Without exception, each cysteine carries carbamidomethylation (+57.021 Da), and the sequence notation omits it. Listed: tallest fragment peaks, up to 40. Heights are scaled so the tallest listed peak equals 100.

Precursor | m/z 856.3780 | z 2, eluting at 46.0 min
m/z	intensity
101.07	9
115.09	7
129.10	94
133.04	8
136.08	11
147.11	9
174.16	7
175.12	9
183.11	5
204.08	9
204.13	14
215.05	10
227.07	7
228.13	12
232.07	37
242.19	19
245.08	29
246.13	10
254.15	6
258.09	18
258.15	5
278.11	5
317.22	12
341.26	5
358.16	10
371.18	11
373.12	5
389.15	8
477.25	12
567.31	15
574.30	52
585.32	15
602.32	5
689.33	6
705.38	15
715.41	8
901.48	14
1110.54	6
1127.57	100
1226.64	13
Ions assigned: 101.07: Imm-Q, 129.10: y1-H2O+, 133.04: Imm-C(cam), 136.08: Imm-Y, 147.11: y1+, 204.08: a2+, 204.13: y2+, 232.07: b2+, 317.22: y3+, 371.18: internal PCI, 373.12: internal DPC, 389.15: internal CID, 477.25: y4+, 574.30: y5+, 689.33: y6+
Peptide: ACINYQCIDPCIGK
Confidence: 0.90
Other candidates: none found
Mods: only the fixed ones
Formula: C71H114N20O23S3
Theoretical neutral mass: 1710.7528 Da
Bond coverage: 7 of 13
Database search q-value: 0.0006
Protein: Asperous, isoform A (aspr, Q9W5X1)
Residues: 386-399
Measured neutral mass: 1710.741 Da
Stretches of unproven order: A1-C2, I3-I8
Likely co-fragmented peptide: EDLKVPEGELGEQLR/2 at m/z 856.45, with 175.12: y1+, 245.08: b2+, 358.16: b3+, 585.32: b5+, 602.32: y5+, 715.41: y6+, 901.48: y8+, 1127.57: y10+, 1226.64: y11+

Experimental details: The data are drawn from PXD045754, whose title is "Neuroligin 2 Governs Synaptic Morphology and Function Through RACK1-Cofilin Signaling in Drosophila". Organism(s): Drosophila melanogaster. Peptides were generated by digestion with trypsin. The spectra come from Q Exactive, and fragmentation was by HCD.